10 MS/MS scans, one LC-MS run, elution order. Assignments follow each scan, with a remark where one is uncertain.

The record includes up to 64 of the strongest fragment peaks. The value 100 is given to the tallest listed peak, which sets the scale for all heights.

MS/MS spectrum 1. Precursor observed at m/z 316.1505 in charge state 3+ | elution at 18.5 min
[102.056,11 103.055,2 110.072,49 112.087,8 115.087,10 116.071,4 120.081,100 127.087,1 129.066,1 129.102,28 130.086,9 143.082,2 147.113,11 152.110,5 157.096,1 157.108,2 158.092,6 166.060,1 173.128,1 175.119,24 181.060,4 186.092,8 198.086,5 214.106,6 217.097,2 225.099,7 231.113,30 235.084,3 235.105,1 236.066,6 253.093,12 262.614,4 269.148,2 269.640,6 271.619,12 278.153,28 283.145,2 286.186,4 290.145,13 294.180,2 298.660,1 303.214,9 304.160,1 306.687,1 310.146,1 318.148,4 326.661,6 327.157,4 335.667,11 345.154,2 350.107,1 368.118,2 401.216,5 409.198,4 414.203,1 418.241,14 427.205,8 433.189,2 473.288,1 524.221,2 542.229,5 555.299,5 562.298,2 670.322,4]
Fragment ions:
m/z 147.113: y1 +K
m/z 303.214: y2 +R
m/z 152.110: y2²⁺
m/z 418.241: y3 +D
m/z 555.299: y4 +H
m/z 278.153: y4²⁺
m/z 670.322: y5 +D
m/z 335.667: y5²⁺
m/z 409.198: y6²⁺ +F
m/z 129.102: y1-H2O
m/z 130.086: y1-NH3
m/z 286.186: y2-NH3
m/z 401.216: y3-NH3
m/z 269.148: y4-H2O²⁺
m/z 269.640: y4-NH3²⁺
m/z 326.661: y5-H2O²⁺
m/z 327.157: y5-NH3²⁺
m/z 102.056: a1
m/z 310.146: parent-H2O³⁺
m/z 225.099: internal-DH-CO
m/z 253.093: internal-DH
m/z 368.118: internal-DHD
m/z 524.221: internal-DHDR
m/z 110.072: Imm-H
m/z 112.087: Imm-R-NH3
m/z 120.081: Imm-F
Putative peptide: EFDHDRK
Match confidence: 0.99
Lower-ranked matches: none
Molecular formula: C40H59N13O14; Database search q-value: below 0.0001; Observed mass: 945.430 Da

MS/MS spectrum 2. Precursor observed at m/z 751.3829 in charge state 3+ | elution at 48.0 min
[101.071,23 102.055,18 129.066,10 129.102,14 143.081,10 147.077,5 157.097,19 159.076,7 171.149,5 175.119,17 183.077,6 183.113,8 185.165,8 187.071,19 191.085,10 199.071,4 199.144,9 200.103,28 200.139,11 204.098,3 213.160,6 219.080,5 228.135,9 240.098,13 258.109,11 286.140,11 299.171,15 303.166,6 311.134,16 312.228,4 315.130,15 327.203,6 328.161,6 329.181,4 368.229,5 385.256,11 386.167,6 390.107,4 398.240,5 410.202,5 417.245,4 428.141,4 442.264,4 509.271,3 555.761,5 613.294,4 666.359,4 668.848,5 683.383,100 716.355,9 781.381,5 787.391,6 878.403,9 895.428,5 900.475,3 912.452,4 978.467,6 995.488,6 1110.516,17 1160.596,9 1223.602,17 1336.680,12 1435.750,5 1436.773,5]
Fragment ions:
m/z 995.488: y9
m/z 1223.602: y11 +VE
m/z 1336.680: y12 +I
m/z 668.848: y12²⁺
m/z 1435.750: y13 +V
m/z 258.109: b3 +AEG
m/z 129.102: y1-H2O
m/z 978.467: y9-NH3
m/z 183.077: b2-H2O
m/z 240.098: b3-H2O
Putative peptide: AEGISVEMVIVEDDSAFTVLK
Match confidence: 0.90
Lower-ranked matches: none
Molecular formula: C99H162N22O35S; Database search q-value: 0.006; Observed mass: 2251.127 Da

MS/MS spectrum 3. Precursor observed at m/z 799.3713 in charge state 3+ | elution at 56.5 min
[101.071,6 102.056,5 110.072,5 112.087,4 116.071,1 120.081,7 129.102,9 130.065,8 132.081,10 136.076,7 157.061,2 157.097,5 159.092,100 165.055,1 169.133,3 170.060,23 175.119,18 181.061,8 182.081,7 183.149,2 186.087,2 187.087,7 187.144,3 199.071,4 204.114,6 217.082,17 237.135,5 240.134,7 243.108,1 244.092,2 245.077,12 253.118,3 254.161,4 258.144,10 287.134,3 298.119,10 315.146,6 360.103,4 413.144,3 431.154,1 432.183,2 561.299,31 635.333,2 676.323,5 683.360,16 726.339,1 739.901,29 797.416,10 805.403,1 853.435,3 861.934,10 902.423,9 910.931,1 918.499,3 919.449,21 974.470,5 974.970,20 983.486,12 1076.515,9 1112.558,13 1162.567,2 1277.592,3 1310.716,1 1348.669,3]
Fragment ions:
m/z 175.119: y1 +R
m/z 561.299: y5
m/z 676.323: y6 +D
m/z 902.423: y8 +PE
m/z 1112.558: y10 +PL
m/z 683.360: y12²⁺ +PR
m/z 739.901: y13²⁺ +L
m/z 797.416: y14²⁺ +D
m/z 861.934: y15²⁺ +E
m/z 919.449: y16²⁺ +D
m/z 983.486: y17²⁺ +Q
m/z 1076.515: y18²⁺ +W
m/z 245.077: b2 +DE
m/z 431.154: b3 +W
m/z 287.134: y2-NH3
m/z 910.931: y16-NH3²⁺
m/z 974.470: y17-H2O²⁺
m/z 974.970: y17-NH3²⁺
m/z 413.144: b3-H2O
m/z 217.082: a2
m/z 129.102: internal-GV-CO
m/z 157.097: internal-GV
m/z 240.134: internal-TGV-H2O
m/z 244.092: internal-QD
m/z 254.161: internal-PR
m/z 258.144: internal-TGV
m/z 315.146: internal-WQ
m/z 360.103: internal-DED
m/z 101.071: Imm-Q
m/z 102.056: Imm-E
m/z 112.087: Imm-R-NH3
m/z 159.092: Imm-W
Putative peptide: DEWQDEDLPRPLPEDTGVER
Match confidence: 0.99
Lower-ranked matches: none
Molecular formula: C102H154N28O39; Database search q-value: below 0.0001; Observed mass: 2395.092 Da

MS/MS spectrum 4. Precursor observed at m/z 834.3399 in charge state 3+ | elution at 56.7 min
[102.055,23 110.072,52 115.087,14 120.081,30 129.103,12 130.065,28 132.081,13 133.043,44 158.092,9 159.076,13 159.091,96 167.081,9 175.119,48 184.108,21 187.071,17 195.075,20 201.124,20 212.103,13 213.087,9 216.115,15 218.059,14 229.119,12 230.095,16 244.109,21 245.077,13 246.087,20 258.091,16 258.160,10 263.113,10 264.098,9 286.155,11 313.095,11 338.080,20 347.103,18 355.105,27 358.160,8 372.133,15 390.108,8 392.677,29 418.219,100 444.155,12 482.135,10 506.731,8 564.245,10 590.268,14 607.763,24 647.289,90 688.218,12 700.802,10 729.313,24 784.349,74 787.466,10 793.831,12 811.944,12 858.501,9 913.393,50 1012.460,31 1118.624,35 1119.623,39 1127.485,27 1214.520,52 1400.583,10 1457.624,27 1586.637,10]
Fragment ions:
m/z 175.119: y1 +R
m/z 418.219: y3 +GW
m/z 590.268: y5 +GD
m/z 647.289: y6 +G
m/z 784.349: y7 +H
m/z 392.677: y7²⁺
m/z 913.393: y8 +E
m/z 1012.460: y9 +V
m/z 506.731: y9²⁺
m/z 1127.485: y10 +D
m/z 564.245: y10²⁺
m/z 1214.520: y11 +S
m/z 607.763: y11²⁺
m/z 700.802: y12²⁺ +W
m/z 1457.624: y13 +G
m/z 729.313: y13²⁺
m/z 793.831: y14²⁺ +E
m/z 212.103: b2 +NP
m/z 372.133: b3 +C[+57.0215]
m/z 158.092: y1-NH3
m/z 195.075: b2-NH3
m/z 355.105: b3-NH3
m/z 184.108: a2
m/z 159.076: internal-GE-CO
m/z 187.071: internal-GE
m/z 201.124: internal-DL-CO
m/z 216.115: internal-GW-CO
m/z 218.059: internal-C[+57.0215]G
m/z 229.119: internal-DL
m/z 230.095: internal-PC[+57.0215]-CO
m/z 244.109: internal-GW
m/z 245.077: internal-ED
m/z 258.091: internal-PC[+57.0215]
m/z 347.103: internal-C[+57.0215]GE
m/z 358.160: internal-EDL
m/z 444.155: internal-PC[+57.0215]GE
m/z 102.055: Imm-E
m/z 110.072: Imm-H
m/z 133.043: Imm-C(cam)
m/z 159.091: Imm-W
Putative peptide: NPC[+57.0215]GEEDLEGWSDVEHGGDGWR
Match confidence: 0.99
Lower-ranked matches: none
Molecular formula: C104H145N31O40S; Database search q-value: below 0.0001; Observed mass: 2499.998 Da

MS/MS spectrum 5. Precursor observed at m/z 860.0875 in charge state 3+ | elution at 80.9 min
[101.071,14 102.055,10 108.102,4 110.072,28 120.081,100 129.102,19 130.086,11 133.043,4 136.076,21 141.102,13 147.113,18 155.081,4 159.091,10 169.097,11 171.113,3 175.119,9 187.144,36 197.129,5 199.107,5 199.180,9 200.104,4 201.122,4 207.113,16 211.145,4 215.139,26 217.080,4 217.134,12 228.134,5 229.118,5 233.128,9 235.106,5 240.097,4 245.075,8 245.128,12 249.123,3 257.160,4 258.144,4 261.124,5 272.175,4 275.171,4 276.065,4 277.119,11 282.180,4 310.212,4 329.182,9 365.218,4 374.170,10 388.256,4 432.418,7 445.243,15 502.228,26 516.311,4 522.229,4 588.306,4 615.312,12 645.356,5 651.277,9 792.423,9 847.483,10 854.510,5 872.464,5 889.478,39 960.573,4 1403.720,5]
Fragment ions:
m/z 147.113: y1 +K
m/z 275.171: y2 +Q
m/z 388.256: y3 +I
m/z 516.311: y4 +Q
m/z 645.356: y5 +E
m/z 792.423: y6 +F
m/z 889.478: y7 +P
m/z 445.243: y7²⁺
m/z 215.139: b2 +TL
m/z 329.182: b3 +N
m/z 129.102: y1-H2O
m/z 130.086: y1-NH3
m/z 257.160: y2-H2O
m/z 258.144: y2-NH3
m/z 197.129: b2-H2O
m/z 187.144: a2
m/z 207.113: internal-SF-CO
m/z 211.145: internal-IP
m/z 217.080: internal-ES
m/z 217.134: internal-PF-CO
m/z 228.134: internal-LN
m/z 233.128: internal-PY-CO
m/z 235.106: internal-SF
m/z 245.128: internal-PF
m/z 249.123: internal-FE-CO
m/z 261.124: internal-PY
m/z 277.119: internal-FE
m/z 374.170: internal-PFE
m/z 502.228: internal-PFEQ
m/z 615.312: internal-PFEQI
m/z 651.277: internal-PYFNE
m/z 101.071: Imm-Q
m/z 102.055: Imm-E
m/z 120.081: Imm-F
m/z 136.076: Imm-Y
Putative peptide: TLNPYFNESFSFEIPFEQIQK
Match confidence: 0.90
Lower-ranked matches: none
Molecular formula: C122H172N26O36; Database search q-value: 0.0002; Observed mass: 2577.241 Da

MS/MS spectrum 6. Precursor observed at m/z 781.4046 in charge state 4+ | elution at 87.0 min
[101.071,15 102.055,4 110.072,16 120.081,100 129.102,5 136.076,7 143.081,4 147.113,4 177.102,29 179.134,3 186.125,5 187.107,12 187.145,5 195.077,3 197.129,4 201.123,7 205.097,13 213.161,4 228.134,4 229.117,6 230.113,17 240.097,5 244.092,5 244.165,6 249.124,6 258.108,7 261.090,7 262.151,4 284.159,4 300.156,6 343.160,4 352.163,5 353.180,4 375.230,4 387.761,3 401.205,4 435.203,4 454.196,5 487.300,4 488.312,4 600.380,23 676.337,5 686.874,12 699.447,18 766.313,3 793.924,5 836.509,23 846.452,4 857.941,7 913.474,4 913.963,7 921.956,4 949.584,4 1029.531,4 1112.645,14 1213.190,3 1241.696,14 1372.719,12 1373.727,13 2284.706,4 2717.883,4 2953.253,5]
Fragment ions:
m/z 147.113: y1 +K
m/z 244.165: y2 +P
m/z 487.300: y4 +SR
m/z 600.380: y5 +L
m/z 699.447: y6 +V
m/z 836.509: y7 +H
m/z 949.584: y8 +L
m/z 1112.645: y9 +Y
m/z 1241.696: y10 +E
m/z 1372.719: y11 +M
m/z 686.874: y11²⁺
m/z 857.941: y14²⁺ +ENV
m/z 205.097: b2 +GF
m/z 352.163: b3 +F
m/z 129.102: y1-H2O
m/z 913.474: y15-NH3²⁺
m/z 435.203: b4-H2O
m/z 676.337: b6-H2O
m/z 177.102: a2
m/z 201.123: internal-IS
m/z 213.161: internal-VL
m/z 228.134: internal-VQ
m/z 230.113: internal-TQ
m/z 240.097: internal-QE-H2O
m/z 244.092: internal-EN
m/z 249.124: internal-FT
m/z 258.108: internal-QE
m/z 261.090: internal-ME
m/z 300.156: internal-LAD
m/z 343.160: internal-DVQ
m/z 401.205: internal-TLAD
m/z 101.071: Imm-Q
m/z 102.055: Imm-E
m/z 110.072: Imm-H
m/z 120.081: Imm-F
m/z 136.076: Imm-Y
m/z 1373.727: y11 isotope
Putative peptide: GFFTQISTLADVQENVMEYLHVLSRPK
Match confidence: 0.99
Lower-ranked matches: none
Molecular formula: C141H220N36O42S; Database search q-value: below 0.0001; Observed mass: 3121.589 Da

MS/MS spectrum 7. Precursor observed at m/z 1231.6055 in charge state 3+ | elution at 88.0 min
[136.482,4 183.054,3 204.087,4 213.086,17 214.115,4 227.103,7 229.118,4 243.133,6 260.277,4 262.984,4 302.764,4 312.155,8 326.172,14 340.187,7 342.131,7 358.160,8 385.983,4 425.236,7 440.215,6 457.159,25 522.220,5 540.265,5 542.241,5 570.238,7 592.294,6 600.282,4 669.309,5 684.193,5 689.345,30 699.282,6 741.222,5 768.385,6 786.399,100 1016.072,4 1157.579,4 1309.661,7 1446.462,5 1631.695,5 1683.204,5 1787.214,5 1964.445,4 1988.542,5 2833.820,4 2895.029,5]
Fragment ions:
m/z 592.294: y6
m/z 689.345: y7 +P
m/z 786.399: y8 +P
m/z 1309.661: y13
m/z 243.133: b2 +EI
m/z 358.160: b3 +D
m/z 600.282: b5 +LE
m/z 768.385: y8-H2O
m/z 669.309: b6-H2O
m/z 213.086: internal-PD
m/z 227.103: internal-EP
m/z 229.118: internal-ID
m/z 312.155: internal-VPD
m/z 326.172: internal-PDL
m/z 340.187: internal-IEP
m/z 342.131: internal-PDE
m/z 425.236: internal-PDLV
m/z 440.215: internal-LNPD
m/z 457.159: internal-PDED
m/z 570.238: internal-PDEDI
m/z 699.282: internal-PDEDIE
Putative peptide: EIDLESIFSLNPDLVPDEDIEPSPELPPPSSSSK
Match confidence: 0.60
Lower-ranked matches: none
Observed mass: 3691.795 Da

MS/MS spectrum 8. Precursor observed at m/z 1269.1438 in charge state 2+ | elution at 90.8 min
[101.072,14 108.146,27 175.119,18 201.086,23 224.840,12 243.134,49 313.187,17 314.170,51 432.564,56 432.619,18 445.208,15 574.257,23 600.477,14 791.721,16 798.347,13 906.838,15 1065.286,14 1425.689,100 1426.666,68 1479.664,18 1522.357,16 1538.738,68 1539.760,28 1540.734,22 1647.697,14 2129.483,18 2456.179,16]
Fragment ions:
m/z 175.119: y1 +R
m/z 1425.689: y11
m/z 1538.738: y12 +L
m/z 243.134: b2 +IE
m/z 445.208: b4 +MA
m/z 574.257: b5 +E
m/z 313.187: internal-LAQ
m/z 314.170: internal-AEL
m/z 101.072: Imm-Q
Putative peptide: IEMAELAQILPTEENFLLC[+57.0215]FR
Match confidence: 0.90
Lower-ranked matches: none
Molecular formula: C114H181N27O34S2; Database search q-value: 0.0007; Observed mass: 2536.273 Da

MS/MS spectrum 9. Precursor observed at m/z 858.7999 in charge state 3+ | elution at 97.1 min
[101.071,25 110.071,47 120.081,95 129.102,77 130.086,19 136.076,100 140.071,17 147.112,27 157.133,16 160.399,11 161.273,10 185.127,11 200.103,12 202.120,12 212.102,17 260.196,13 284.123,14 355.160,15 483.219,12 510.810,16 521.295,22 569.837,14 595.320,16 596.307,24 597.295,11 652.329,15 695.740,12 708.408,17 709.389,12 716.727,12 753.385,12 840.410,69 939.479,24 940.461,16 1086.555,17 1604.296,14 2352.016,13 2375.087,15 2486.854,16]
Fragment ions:
m/z 147.112: y1 +K
m/z 260.196: y2 +I
m/z 521.295: y5 +SSS
m/z 652.329: y6 +M
m/z 753.385: y7 +T
m/z 840.410: y8 +S
m/z 939.479: y9 +V
m/z 1086.555: y10 +F
m/z 129.102: y1-H2O
m/z 130.086: y1-NH3
m/z 212.102: b2-H2O
m/z 284.123: b3-NH3
m/z 355.160: b4-NH3
m/z 483.219: b5-NH3
m/z 595.320: b6-H2O
m/z 596.307: b6-NH3
m/z 708.408: b7-H2O
m/z 709.389: b7-NH3
m/z 510.810: b10-H2O²⁺
m/z 101.071: a1
m/z 202.120: a2
m/z 157.133: internal-AI-CO
m/z 185.127: internal-AI
m/z 200.103: internal-AQ
m/z 120.081: Imm-F
m/z 136.076: Imm-Y
Putative peptide: QTAAQLILKAISSYFVSTMSSSIK
Match confidence: 0.90
Lower-ranked matches: none
Molecular formula: C115H192N28O36S; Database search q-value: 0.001; Observed mass: 2573.378 Da

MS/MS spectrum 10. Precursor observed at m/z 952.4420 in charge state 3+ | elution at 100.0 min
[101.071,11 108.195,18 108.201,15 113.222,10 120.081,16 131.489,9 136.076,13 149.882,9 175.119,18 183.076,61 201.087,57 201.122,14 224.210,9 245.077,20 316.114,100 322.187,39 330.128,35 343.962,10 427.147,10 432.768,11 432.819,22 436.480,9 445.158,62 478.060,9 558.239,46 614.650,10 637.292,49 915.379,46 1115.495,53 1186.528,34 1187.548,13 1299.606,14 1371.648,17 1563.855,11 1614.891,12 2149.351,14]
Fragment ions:
m/z 175.119: y1 +R
m/z 322.187: y2 +F
m/z 637.292: y5 +ADE
m/z 915.379: y7 +YD
m/z 1115.495: y9 +SI
m/z 1186.528: y10 +A
m/z 1299.606: y11 +L
m/z 201.087: b2 +[+42.0106]-SA
m/z 330.128: b3 +E
m/z 445.158: b4 +D
m/z 558.239: b5 +L
m/z 183.076: b2-H2O
m/z 427.147: b4-H2O
m/z 201.122: internal-SI
m/z 245.077: internal-ED
m/z 316.114: internal-AED
m/z 101.071: Imm-Q
m/z 120.081: Imm-F
m/z 136.076: Imm-Y
Putative peptide: [+42.0106]-SAEDLEAQEDELLALASIYDADEFR
Match confidence: 0.90
Lower-ranked matches: none
Molecular formula: C123H187N29O49; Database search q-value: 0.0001; Observed mass: 2854.304 Da

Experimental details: The sample under study is from Mus musculus. Proteins were digested with trypsin. MS/MS acquired on Q Exactive.